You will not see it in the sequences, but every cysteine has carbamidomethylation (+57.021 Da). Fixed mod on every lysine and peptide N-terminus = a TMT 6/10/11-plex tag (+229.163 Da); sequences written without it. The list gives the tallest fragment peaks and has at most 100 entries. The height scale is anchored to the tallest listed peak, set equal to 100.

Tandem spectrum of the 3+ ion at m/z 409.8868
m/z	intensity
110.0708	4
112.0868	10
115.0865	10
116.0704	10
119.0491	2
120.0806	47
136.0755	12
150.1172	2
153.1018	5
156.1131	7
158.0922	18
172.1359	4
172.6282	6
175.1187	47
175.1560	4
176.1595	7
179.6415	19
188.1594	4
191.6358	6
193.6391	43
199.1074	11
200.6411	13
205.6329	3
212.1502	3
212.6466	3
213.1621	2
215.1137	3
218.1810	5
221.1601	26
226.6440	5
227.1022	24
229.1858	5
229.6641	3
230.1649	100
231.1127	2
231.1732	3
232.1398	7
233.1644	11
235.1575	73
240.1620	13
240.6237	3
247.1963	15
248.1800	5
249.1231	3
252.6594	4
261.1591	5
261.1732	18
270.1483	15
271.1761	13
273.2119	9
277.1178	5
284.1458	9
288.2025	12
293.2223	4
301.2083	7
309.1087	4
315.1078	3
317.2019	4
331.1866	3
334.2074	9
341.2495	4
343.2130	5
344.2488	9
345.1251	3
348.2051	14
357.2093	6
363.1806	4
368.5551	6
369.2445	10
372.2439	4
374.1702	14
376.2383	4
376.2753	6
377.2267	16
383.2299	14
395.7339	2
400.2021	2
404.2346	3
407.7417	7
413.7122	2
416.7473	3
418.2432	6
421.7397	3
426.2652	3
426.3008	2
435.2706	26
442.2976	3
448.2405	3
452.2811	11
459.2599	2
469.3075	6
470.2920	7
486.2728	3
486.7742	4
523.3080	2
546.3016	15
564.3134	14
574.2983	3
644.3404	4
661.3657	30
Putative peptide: RT(ph)PEFLR (confidence 99%)
Calculated mass: 1226.6376 Da
Bonds covered: 6 of 6
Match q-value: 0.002
Taxon: Homo sapiens
Precursor neutral mass: 1226.639 Da
Cleavage: one end was not made by the enzyme
Fragment matches: {"y(1) +R": 175.12, "y(2) +L": 288.20, "y(3) +F": 435.27, "y(4) +E": 564.31, "y(5) +P": 661.37, "y(5)(2+)": 331.19, "b(1)(2+) +R": 193.64, "b(2)(2+) +T(ph)": 284.15, "y(1)-NH3": 158.09, "y(2)-NH3": 271.18, "y(3)-NH3": 418.24, "y(4)-H2O": 546.30, "y(5)-NH3": 644.34, "b(2)-H3PO4": 469.31, "b(2)-H3PO4(2+)": 235.16, "b(4)-H3PO4(2+)": 348.21, "b(5)-H3PO4(2+)": 421.74, "p-H3PO4(3+)": 377.23, "int(PEF)": 374.17, "immonium R-NH3": 112.09, "immonium F": 120.08}

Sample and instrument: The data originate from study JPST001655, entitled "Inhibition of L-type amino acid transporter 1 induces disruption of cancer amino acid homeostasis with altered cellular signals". organism=Homo sapiens. Recorded for this sample: material: biliary tract cancer cells; strain: KKU-213; time: 30 min; extract: Fe(III)-IMAC phosphopeptide enrichment. Peptides were generated by digestion with trypsin. The spectra were recorded on Q Exactive.